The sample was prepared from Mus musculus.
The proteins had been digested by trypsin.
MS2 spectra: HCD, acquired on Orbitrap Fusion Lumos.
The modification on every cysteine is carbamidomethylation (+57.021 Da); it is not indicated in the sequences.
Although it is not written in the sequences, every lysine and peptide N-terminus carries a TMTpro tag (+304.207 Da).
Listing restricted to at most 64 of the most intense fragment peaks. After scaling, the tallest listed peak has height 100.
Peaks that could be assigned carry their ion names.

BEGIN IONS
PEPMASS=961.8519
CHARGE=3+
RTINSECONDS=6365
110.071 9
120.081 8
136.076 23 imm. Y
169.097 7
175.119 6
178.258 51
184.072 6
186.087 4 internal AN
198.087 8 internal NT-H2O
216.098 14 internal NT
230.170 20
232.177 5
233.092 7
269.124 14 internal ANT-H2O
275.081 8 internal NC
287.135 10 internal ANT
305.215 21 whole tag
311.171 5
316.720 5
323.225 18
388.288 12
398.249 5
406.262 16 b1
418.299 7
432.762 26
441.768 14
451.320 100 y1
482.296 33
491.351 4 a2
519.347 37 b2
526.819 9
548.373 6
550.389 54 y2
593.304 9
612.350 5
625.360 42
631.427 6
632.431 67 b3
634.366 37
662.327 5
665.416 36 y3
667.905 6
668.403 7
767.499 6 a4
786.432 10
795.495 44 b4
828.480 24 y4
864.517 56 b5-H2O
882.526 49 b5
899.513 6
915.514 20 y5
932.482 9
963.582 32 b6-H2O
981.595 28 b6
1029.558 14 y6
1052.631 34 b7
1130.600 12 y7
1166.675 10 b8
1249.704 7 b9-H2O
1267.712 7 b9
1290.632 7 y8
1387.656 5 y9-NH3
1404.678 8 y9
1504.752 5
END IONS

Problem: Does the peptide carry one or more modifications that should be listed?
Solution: Nope.

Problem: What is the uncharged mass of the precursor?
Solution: The m/z less the proton mass (1.00728), all multiplied by 3, is 2882.534 Da.

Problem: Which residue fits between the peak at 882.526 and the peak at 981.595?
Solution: Observed 99.069, residue mass 99.068, matched to valine (V).

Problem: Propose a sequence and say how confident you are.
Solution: TILYSVANTLVNCTNSYDVK
Chance of being right: 0.99

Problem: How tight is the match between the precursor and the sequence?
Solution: The theoretical value, m/z 961.8521, yields a relative error of -0.2 ppm.